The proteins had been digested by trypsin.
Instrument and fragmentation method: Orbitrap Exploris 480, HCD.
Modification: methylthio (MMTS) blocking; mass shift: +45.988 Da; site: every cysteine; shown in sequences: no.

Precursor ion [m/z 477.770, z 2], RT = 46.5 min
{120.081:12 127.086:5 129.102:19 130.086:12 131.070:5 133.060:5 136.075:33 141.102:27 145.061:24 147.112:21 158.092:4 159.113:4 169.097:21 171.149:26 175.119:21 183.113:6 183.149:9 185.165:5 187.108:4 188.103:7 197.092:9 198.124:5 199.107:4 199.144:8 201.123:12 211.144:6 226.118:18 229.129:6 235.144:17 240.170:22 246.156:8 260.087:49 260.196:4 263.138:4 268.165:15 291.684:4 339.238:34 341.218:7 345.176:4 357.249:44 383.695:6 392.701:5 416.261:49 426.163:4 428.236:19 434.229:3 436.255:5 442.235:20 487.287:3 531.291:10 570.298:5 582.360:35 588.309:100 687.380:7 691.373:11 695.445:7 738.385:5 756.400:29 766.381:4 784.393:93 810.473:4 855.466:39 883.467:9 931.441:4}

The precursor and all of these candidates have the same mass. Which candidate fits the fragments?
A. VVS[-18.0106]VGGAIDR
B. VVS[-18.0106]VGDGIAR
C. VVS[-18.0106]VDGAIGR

B.

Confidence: fairly confident
Ion assignments: y1 at 175.119, y2 at 246.156, y4 at 416.261, y5 at 531.291, y6 at 588.309, y7 at 687.380, y8 at 756.400, y9 at 855.466, y9(2+) at 428.236, b2 at 199.144, b3 at 268.165, y1-17 at 158.092, y2-17 at 229.129, y6-18 at 570.298, y8-18 at 738.385, b8-18 at 691.373, a2 at 171.149, a3 at 240.170, internal-S[-18.0106]VG at 226.118